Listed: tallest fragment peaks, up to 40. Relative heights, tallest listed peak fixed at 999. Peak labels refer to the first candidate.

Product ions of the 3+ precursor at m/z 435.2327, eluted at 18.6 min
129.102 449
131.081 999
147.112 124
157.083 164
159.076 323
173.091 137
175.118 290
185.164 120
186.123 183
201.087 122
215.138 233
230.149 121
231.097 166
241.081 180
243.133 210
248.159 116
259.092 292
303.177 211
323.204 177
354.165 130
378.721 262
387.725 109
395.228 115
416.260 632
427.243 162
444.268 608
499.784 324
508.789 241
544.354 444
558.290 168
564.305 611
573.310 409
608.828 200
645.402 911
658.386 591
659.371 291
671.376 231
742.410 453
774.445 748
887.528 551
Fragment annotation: a2 (131.08), b2 (159.08), internal AE-CO (173.09), y1 (175.12), internal AE (201.09), internal EL-CO (215.14), internal TK (230.15), internal ET (231.10), internal EE-H2O (241.08), internal EL (243.13), internal EE (259.09), y2 (303.18), y5^2+ (323.20), y6-H2O^2+ (378.72), y6^2+ (387.73), y3 (416.26), y7^2+ (444.27), y8-H2O^2+ (499.78), y8^2+ (508.79), y4 (544.35), y9-H2O^2+ (564.31), y9^2+ (573.31), y10^2+ (608.83), y5 (645.40), y6 (774.45), y7 (887.53)
Assignment: SAEELETKLQR, 99%
Elemental formula: C54H94N16O21
Theoretical neutral mass: 1302.6779 Da
Matched intensity: 74%
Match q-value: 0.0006
Source protein: Dynein heavy chain (SS50377_14661, V6LX80)
Location: 3845-3855
Protein's organism: Spironucleus salmonicida
Residues the ladder does not order: none
Probable second peptide in the scan: KAIYFTK [z=2] - y1 (147.11), y2 (248.16), y3 (395.23), y4 (558.29), y5 (671.38), y6 (742.41)

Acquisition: Taxon: Spironucleus salmonicida. Experimental condition: extract: native anti-HA co-immunoprecipitation eluate. Digested with trypsin. Acquisition was done on Orbitrap Fusion Lumos.